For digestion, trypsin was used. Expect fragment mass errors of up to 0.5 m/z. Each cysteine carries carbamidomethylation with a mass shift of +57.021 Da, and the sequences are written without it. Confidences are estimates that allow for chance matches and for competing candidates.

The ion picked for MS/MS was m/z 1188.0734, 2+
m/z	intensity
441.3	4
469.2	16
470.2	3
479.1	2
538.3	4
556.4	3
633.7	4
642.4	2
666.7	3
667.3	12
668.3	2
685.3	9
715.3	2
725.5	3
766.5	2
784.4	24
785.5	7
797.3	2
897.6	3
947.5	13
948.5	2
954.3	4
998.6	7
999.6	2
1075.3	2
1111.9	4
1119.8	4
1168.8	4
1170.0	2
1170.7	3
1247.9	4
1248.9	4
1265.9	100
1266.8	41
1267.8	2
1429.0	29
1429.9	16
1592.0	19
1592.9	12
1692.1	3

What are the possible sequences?
[Gln->pyro-Glu]-QDEISEVYYPGLTTAHLEQAK (confidence 0.99)

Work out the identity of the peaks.
441.3 a4, 469.2 b4, 470.2 b4 isotope, 538.3 b5-H2O, 556.4 b5, 633.7 y12++, 667.3 b6-H2O, 685.3 b6, 715.3 y13++, 725.5 y6, 766.5 b7-H2O, 784.4 b7, 785.5 b7 isotope, 897.6 y8, 947.5 b8, 948.5 b8 isotope, 954.3 y17++, 998.6 y9, 999.6 y9 isotope, 1075.3 y19++, 1111.9 y10, 1168.8 y11, 1247.9 y12-H2O, 1248.9 y12-NH3, 1265.9 y12, 1266.8 y12 isotope, 1429.0 y13, 1429.9 y13 isotope, 1592.0 y14, 1592.9 y14 isotope

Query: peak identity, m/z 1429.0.
For m/z 1429.0, the assignment is y13: the last 13 residues (YPGLTTAHLEQAK), charge 1+.

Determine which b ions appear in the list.
b4, b5, b6, b7 and b8.

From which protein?
cysteine-S-conjugate beta-lyase (NWMN_0350, A0A0H3K6W7), residues 267 to 287.

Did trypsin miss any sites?
No missed sites.